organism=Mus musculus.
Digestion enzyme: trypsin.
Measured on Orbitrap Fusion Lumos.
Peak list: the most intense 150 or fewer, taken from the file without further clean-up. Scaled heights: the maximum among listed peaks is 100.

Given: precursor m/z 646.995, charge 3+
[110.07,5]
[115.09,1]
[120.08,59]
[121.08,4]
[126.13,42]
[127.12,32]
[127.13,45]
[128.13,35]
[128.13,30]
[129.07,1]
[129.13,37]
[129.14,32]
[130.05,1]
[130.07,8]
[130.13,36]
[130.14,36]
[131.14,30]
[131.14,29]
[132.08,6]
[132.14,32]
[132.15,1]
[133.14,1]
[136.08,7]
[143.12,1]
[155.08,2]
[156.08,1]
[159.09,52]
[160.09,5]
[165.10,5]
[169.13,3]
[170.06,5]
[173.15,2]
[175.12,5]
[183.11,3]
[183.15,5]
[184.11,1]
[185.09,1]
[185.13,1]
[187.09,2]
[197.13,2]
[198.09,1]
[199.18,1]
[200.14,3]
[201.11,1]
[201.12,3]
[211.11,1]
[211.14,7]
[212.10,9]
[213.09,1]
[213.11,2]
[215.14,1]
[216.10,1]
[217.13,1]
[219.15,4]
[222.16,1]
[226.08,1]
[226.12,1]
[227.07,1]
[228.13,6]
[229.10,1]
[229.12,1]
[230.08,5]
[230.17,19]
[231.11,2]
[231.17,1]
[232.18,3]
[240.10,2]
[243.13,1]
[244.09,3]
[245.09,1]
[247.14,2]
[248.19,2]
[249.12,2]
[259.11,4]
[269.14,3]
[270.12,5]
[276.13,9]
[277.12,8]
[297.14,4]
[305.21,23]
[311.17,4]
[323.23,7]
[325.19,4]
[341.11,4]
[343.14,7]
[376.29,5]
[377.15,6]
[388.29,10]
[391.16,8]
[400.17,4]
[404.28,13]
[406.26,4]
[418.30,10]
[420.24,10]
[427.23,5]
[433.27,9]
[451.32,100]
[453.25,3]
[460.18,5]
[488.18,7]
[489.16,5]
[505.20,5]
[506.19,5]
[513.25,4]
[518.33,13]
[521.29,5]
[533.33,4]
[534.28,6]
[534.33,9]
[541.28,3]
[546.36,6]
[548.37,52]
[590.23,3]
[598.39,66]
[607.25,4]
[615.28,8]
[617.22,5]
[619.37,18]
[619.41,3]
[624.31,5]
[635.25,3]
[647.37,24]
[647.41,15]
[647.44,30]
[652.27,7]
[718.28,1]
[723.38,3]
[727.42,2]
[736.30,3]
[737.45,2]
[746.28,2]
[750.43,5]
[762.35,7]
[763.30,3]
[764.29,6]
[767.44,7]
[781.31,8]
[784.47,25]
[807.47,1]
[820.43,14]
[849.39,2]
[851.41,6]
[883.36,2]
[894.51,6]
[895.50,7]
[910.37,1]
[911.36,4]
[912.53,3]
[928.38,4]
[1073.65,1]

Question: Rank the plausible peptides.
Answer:
1. FQDNFEFVQWFK(tmtpro) | 0.99

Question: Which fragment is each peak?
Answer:
immonium F 120.08
immonium F 13C 121.08
tag reporter 126.13
tag reporter 127.12
tag reporter 127.13
tag reporter 128.13
tag reporter 128.13
tag reporter 129.13
tag reporter 129.14
tag reporter 130.13
tag reporter 130.14
tag reporter 131.14
tag reporter 131.14
tag reporter 132.14
tag reporter 132.15
tag reporter 133.14
immonium W 159.09
immonium W 13C 160.09
int. VQ-CO 200.14
int. QD-CO 216.10
int. FV-CO 219.15
int. VQ 228.13
int. DN 230.08
int. QD 244.09
int. FV 247.14
int. FE-CO 249.12
b2-NH3+ 259.11
b2+ 276.13
int. FE 277.12
whole tag 305.21
int. DNF 377.15
b3+ 391.16
y1+ 451.32
b4-NH3+ 488.18
b4+ 505.20
int. DNFE 506.19
y2+ 598.39
b5-NH3+ 635.25
b5+ 652.27
b6-H2O+ 763.30
b6-NH3+ 764.29
y3-NH3+ 767.44
b6+ 781.31
y3+ 784.47
y4-H2O+ 894.51
y4-NH3+ 895.50
b7-H2O+ 910.37
b7-NH3+ 911.36
y4+ 912.53
b7+ 928.38

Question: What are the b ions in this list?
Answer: b2, b3, b4, b5, b6 and b7.

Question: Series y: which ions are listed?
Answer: y1, y2, y3 and y4.